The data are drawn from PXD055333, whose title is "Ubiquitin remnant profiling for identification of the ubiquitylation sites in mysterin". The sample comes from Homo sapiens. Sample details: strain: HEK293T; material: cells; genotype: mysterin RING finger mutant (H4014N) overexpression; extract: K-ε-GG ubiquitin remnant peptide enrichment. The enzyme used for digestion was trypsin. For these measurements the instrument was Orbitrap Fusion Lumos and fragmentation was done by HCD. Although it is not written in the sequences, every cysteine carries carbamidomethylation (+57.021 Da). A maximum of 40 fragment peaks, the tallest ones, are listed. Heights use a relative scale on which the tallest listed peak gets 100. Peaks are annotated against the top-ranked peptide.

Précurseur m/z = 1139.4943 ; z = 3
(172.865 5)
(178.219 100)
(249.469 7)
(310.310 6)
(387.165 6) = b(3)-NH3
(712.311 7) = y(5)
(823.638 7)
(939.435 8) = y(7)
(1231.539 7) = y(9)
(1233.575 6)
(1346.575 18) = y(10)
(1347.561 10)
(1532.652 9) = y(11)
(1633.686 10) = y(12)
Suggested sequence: QQFVEYDK[GG]NSDDTVTWDEYNIQMYDR, 60%
Neutral mass: 3415.461 Da